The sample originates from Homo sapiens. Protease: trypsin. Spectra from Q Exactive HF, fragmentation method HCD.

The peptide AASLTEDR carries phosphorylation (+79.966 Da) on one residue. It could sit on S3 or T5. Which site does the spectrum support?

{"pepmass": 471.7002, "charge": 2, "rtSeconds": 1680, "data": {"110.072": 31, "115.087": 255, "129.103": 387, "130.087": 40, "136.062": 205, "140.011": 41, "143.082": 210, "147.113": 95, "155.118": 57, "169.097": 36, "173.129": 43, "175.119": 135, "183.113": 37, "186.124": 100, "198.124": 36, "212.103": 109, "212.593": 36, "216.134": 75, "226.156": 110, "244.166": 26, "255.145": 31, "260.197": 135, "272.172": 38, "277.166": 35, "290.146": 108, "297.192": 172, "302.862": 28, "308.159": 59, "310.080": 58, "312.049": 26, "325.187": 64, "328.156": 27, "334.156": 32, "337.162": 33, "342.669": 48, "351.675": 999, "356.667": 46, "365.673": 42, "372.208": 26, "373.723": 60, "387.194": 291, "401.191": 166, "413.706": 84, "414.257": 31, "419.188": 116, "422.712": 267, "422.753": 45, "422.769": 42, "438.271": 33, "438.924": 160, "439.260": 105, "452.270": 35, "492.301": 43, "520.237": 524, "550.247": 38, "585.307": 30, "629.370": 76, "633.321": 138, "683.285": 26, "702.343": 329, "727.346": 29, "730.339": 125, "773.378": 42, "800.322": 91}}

A modification at S3 accounts for b3 at 310.080, y4 at 520.237 and y5 at 633.321, whereas one at T5 does not. The answer is S3, corresponding to AAS(+79.97)LTEDR.

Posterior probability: 0.99
Peak identities: 351.675: y6-H3PO4++; 520.237: y4; 702.343: y6-H3PO4; 387.194: y7-H3PO4++; 422.712: prec-H3PO4++; 115.087: a2; 143.082: b2; 633.321: y5; 175.119: y1; 419.188: y3; 212.103: b3-H3PO4; 290.146: y2; 800.322: y6; 325.187: b4-H3PO4; 308.159: y5-H2O++; 310.080: b3; 773.378: y7-H3PO4